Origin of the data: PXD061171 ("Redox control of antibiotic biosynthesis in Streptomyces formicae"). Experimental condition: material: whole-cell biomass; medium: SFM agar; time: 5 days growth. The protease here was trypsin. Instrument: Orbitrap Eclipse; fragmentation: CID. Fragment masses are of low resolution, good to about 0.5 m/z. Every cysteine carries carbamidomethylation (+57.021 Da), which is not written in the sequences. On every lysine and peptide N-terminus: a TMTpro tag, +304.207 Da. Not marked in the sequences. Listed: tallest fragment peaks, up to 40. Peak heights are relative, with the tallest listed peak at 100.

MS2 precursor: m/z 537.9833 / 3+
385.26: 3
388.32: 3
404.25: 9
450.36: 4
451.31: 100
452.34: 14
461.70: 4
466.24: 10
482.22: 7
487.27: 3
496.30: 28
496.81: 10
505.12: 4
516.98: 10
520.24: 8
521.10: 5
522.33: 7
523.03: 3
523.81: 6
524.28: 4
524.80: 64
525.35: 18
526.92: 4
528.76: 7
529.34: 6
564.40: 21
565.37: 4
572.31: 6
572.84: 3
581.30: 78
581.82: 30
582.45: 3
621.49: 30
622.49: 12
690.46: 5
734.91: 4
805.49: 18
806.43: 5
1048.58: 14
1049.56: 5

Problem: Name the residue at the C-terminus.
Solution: Residue: lysine (K).

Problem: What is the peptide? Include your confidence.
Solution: NGTLDWGLK
Confidence: 0.99
Other possibilities: none

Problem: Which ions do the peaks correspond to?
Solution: 451.31 = y1, 564.40 = y2, 621.49 = y3, 404.25 = y4++, 690.46 = b4, 805.49 = b5, 496.30 = b6++, 1048.58 = b7, 524.80 = b7++, 581.30 = b8++, 487.27 = b6-H2O++, 572.31 = b8-H2O++, 452.34 = y1 13C, 565.37 = y2 13C, 622.49 = y3 13C, 806.43 = b5 13C, 1049.56 = b7 13C